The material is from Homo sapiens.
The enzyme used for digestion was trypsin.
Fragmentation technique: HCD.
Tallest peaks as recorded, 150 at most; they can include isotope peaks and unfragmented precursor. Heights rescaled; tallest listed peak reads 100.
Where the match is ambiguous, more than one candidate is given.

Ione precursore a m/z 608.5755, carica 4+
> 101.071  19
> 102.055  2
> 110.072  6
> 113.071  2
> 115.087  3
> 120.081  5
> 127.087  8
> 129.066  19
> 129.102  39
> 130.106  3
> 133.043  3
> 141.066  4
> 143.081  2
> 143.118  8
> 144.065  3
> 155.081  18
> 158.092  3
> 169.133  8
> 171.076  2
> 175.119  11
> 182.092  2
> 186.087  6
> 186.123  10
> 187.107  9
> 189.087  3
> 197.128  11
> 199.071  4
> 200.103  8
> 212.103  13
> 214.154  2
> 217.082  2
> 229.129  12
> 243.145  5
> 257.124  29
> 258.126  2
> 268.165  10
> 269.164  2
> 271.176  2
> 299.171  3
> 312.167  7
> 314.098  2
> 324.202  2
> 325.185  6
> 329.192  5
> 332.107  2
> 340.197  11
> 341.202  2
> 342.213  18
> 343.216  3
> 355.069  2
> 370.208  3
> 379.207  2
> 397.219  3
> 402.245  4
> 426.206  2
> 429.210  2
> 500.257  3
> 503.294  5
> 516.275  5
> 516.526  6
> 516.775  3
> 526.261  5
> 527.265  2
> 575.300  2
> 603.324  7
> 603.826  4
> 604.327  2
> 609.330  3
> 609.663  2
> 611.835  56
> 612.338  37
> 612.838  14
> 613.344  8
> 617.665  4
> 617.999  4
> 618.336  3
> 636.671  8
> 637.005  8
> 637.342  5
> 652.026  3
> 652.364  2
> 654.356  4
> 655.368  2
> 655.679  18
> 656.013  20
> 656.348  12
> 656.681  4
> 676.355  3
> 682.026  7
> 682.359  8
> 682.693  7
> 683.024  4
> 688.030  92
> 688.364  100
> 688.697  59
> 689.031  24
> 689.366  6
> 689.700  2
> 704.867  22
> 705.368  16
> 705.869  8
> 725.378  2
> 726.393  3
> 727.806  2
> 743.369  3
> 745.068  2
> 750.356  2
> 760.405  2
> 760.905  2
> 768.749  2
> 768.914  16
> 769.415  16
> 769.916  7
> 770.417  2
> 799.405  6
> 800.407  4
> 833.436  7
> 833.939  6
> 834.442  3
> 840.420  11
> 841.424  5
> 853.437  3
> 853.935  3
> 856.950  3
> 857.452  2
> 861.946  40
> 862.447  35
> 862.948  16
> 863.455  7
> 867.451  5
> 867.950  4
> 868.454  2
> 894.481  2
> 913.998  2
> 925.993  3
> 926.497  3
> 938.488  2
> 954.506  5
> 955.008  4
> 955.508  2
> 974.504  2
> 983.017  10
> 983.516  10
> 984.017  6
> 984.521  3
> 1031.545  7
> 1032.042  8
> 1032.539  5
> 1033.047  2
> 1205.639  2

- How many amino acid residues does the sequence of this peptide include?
  Peptide length = 26 residues.

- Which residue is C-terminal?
  Arginine [R].

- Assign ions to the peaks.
  175.119 y1 +R | 329.192 y3 +PG | 500.257 y5 +GN | 799.405 y8 +GEI | 611.835 y12(2+) | 676.355 y13(2+) +E | 704.867 y14(2+) +G | 768.914 y15(2+) +K | 833.436 y16(2+) +E | 861.946 y17(2+) +G | 925.993 y18(2+) +K | 617.665 y18(3+) | 954.506 y19(2+) +G | 636.671 y19(3+) | 983.017 y20(2+) +G | 655.679 y20(3+) | 1031.545 y21(2+) +P | 688.030 y21(3+) | 129.066 b2 +GA | 200.103 b3 +A | 257.124 b4 +G | 370.208 b5 +I | 158.092 y1-NH3 | 312.167 y3-NH3 | 426.206 y4-NH3 | 1205.639 y12-NH3 | 603.324 y12-NH3(2+) | 760.405 y15-NH3(2+) | 853.437 y17-NH3(2+) | 974.504 y20-NH3(2+) | 182.092 b3-H2O | 101.071 a2 | 229.129 a4 | 342.213 a5 | 115.087 int AA-CO | 127.087 int PG-CO | 143.081 int AA | 155.081 int PG | 186.123 int GK | 212.103 int NP | 243.145 int GGK | 268.165 int GIP | 325.185 int GIPG | 340.197 int PGGK | 397.219 int PGGKG | 526.261 int PGGKGE | 102.055 immonium E | 258.126 b4 isotope | 341.202 int PGGK isotope | 343.216 a5 isotope | 527.265 int PGGKGE isotope | 603.826 y12-NH3(2+) isotope | 604.327 y12-NH3(2+) 2nd isotope | 612.338 y12(2+) isotope | 612.838 y12(2+) 2nd isotope | 613.344 y12(2+) 3rd isotope | 617.999 y18(3+) isotope | 618.336 y18(3+) 2nd isotope | 637.005 y19(3+) isotope | 637.342 y19(3+) 2nd isotope | 656.013 y20(3+) isotope | 656.348 y20(3+) 2nd isotope | 656.681 y20(3+) 3rd isotope | 688.364 y21(3+) isotope | 688.697 y21(3+) 2nd isotope | 689.031 y21(3+) 3rd isotope | 705.368 y14(2+) isotope | 705.869 y14(2+) 2nd isotope | 760.905 y15-NH3(2+) isotope | 769.415 y15(2+) isotope | 769.916 y15(2+) 2nd isotope | 770.417 y15(2+) 3rd isotope | 800.407 y8 isotope | 833.939 y16(2+) isotope | 834.442 y16(2+) 2nd isotope | 853.935 y17-NH3(2+) isotope | 862.447 y17(2+) isotope | 862.948 y17(2+) 2nd isotope | 863.455 y17(2+) 3rd isotope | 926.497 y18(2+) isotope | 955.008 y19(2+) isotope | 955.508 y19(2+) 2nd isotope | 983.516 y20(2+) isotope | 984.017 y20(2+) 2nd isotope | 984.521 y20(2+) 3rd isotope | 1032.042 y21(2+) isotope | 1032.539 y21(2+) 2nd isotope | 1033.047 y21(2+) 3rd isotope

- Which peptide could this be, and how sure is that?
  GAAGIPGGKGEKGEPGLRGEIGNPGR, probability 99%

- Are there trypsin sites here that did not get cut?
  3: after K9, K12 and R18.

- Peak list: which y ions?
  y1, y3, y5, y8, y12, y13, y14, y15, y16, y17, y18, y19, y20 and y21.

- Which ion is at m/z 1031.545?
  Ion: y21(2+). m/z: 1031.545. Corresponds to the last 21 residues (PGGKGEKGEPGLRGEIGNPGR), charge 2+.